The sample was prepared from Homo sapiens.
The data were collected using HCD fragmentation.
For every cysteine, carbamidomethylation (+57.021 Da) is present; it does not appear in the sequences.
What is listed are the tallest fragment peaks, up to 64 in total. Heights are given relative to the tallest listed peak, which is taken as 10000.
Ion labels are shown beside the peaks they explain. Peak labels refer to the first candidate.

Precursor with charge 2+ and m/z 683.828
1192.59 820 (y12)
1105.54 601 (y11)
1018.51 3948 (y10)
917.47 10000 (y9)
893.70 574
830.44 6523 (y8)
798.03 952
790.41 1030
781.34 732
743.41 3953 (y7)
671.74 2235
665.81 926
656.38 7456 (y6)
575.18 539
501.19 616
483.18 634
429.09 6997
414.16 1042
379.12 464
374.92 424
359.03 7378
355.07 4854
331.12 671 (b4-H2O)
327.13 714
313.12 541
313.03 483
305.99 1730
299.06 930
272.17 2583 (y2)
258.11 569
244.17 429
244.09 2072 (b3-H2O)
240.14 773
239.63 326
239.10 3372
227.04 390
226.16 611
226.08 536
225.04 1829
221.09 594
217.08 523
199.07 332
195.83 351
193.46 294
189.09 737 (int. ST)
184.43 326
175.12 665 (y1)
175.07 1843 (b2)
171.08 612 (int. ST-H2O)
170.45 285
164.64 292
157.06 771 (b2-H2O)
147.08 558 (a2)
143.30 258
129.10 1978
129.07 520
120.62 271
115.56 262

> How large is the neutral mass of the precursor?
1365.641 Da; that is (m/z − 1.00728) times 2.

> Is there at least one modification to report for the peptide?
Nope.

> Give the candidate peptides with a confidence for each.
SSSSTSSSPSSLPR (99%)

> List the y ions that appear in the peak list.
y1, y2, y6, y7, y8, y9, y10, y11 and y12.

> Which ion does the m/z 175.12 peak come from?
At m/z 175.12 the ion is y1, which denotes the last residue (R), charge 1+.

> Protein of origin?
DNA damage-inducible transcript 4 protein (DDIT4, Q9NX09), residues 9 to 22.

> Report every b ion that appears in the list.
b2.